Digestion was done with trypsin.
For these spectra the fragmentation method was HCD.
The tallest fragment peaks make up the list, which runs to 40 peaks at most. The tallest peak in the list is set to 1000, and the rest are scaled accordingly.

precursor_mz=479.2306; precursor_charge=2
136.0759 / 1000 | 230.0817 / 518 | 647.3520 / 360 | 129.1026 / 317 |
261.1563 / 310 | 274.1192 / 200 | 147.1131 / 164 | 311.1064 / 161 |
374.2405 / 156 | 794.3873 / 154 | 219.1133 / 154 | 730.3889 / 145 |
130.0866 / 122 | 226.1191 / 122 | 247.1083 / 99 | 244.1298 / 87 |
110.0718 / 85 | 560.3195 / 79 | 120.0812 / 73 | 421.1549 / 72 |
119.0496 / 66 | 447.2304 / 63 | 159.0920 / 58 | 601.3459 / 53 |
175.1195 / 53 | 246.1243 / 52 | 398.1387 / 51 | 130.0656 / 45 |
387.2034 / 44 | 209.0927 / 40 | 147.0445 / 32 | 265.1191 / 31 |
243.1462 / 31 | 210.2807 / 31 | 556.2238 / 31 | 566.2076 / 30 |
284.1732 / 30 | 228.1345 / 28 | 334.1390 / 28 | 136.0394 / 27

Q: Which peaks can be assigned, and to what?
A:
129.1026  y1-H2O
130.0866  y1-NH3
136.0759  Y immonium
147.1131  y1
159.0920  W immonium
228.1345  internal IN
243.1462  y2-H2O
244.1298  y2-NH3
246.1243  internal SW-CO
247.1083  b2-CH4SO
261.1563  y2
274.1192  internal SW
311.1064  b2
334.1390  b3-CH4SO
374.2405  y3
387.2034  internal SWI
398.1387  b3
421.1549  internal M(+15.99)SW
447.2304  prec-CH4SO^2
560.3195  y4
566.2076  b4-H2O
647.3520  y5
730.3889  y6-CH4SO
794.3873  y6

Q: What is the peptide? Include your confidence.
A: YM(+15.99)SWINK, secure, 99%

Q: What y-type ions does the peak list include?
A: y1, y2, y3, y4, y5 and y6.

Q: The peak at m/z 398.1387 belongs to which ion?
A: At m/z 398.1387: b3, corresponding to the first 3 residues (YMS), charge 1+.

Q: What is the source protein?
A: Kallikrein-10 (KLK10, O43240), residues 265 to 271.